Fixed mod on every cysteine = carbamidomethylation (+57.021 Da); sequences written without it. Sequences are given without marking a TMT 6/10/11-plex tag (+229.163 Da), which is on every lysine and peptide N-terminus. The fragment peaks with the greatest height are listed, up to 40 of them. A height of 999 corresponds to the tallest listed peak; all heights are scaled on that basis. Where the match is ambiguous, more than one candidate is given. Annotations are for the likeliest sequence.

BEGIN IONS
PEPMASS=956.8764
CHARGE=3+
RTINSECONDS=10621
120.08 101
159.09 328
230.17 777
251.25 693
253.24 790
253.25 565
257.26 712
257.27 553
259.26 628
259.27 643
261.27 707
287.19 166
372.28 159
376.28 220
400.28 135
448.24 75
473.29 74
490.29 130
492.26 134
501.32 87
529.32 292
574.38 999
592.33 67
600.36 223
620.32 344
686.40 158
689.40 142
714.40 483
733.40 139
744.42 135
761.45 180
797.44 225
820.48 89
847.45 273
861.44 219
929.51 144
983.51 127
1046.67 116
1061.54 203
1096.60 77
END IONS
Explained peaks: 574.38 y3; 230.17 whole tag; 714.40 b5; 159.09 imm(W); 529.32 b3; 797.44 b6-CH4SO; 600.36 b4; 376.28 y1; 861.44 b6; 287.19 b1; 372.28 a2; 686.40 a5; 689.40 y4; 400.28 b2; 983.51 b7-CH4SO; 1046.67 y5; 120.08 imm(F); 501.32 a3; 1096.60 b8-CH4SO
Suggested sequence: GIEANM[Oxidation]WLTTLSFIKDPTK
How sure: 99%
Close rivals: none found
PTMs: oxidation on M6
Molecular formula: C123[13C]12H217N26[15N]3O36S
Precursor error: -0.1 ppm
Explained intensity: 41%
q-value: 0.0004
From protein: Vitellogenin domain-containing protein (MGAL_10B076141, A0A8B6HLJ4)
Position in protein: 405-423
Organism: Mytilus galloprovincialis
Measured neutral mass: 2867.607 Da
Order taken from the database: W7-I14, P17-T18

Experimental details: Source organism: Mytilus galloprovincialis. Conditions of this sample: material: oocytes; multiplexed conditions: seawater control, DMSO 1.5 M, ethylene glycol 1.5 M, each cryoprotectant with flash freezing or monitored slow freezing; fraction: 8. Proteolysis was carried out with trypsin. The measurements were made on LTQ Orbitrap Elite.